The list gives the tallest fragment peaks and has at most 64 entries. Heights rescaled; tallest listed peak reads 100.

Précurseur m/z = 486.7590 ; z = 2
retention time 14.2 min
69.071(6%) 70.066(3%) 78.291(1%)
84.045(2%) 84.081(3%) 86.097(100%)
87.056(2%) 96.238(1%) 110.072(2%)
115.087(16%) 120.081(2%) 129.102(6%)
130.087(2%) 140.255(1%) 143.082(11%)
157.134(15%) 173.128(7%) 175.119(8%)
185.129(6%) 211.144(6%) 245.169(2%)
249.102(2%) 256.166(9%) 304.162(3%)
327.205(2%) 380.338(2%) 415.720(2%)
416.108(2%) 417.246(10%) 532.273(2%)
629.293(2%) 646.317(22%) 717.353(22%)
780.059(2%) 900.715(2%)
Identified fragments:
175.119	y1
304.162	y2
417.246	y3
532.273	y4
646.317	y5
717.353	y6
415.720	y7²⁺
143.082	b2
256.166	b3
327.205	b4
629.293	y5-NH3
115.087	a2
157.134	int AI-CO
185.129	int AI
84.045	E-H2O immonium
86.097	L/I immonium
87.056	N immonium
Top hit: AAIANDLER
Confidence: secure, 99%
Bonds covered: 7 of 8; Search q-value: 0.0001; Measured neutral mass: 971.503 Da; Residues the ladder does not order: none

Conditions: Conditions of this sample: organism: Helicobacter pylori. The enzyme used for digestion was trypsin.